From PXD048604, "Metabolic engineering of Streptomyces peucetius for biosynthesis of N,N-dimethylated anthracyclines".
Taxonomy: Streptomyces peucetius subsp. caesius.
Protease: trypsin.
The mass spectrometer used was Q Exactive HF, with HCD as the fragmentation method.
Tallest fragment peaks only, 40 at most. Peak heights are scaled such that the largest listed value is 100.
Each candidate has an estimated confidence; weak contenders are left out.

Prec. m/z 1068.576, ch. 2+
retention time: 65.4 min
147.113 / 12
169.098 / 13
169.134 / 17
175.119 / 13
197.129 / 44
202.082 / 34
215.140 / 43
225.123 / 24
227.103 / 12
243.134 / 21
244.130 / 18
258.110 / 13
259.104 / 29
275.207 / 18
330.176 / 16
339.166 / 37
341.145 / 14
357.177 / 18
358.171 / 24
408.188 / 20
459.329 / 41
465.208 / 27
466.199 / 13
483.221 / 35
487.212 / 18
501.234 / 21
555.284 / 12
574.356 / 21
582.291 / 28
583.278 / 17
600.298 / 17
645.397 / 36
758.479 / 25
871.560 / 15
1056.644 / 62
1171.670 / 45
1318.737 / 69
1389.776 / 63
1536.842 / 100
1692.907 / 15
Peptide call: EINSGVFAFDGQLLADALKK 0.99
Mods: none
Explained intensity: 79%
Bond coverage: 15 of 19
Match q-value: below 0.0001
Stretches of unproven order: E1-I2, S4-G5, G11-Q12, A17-L18
What each peak is: 147.113 (y1+); 202.082 (internal-NS); 215.140 (a2+); 225.123 (b2-H2O+); 243.134 (b2+); 244.130 (internal-SGV); 258.110 (internal-ADA); 259.104 (internal-NSG); 275.207 (y2+); 339.166 (b3-H2O+); 357.177 (b3+); 358.171 (internal-NSGV); 459.329 (y4+); 483.221 (b5-H2O+); 501.234 (b5+); 574.356 (y5+); 582.291 (b6-H2O+); 583.278 (b6-NH3+); 600.298 (b6+); 645.397 (y6+); 758.479 (y7+); 871.560 (y8+); 1056.644 (y10+); 1171.670 (y11+); 1318.737 (y12+); 1389.776 (y13+); 1536.842 (y14+)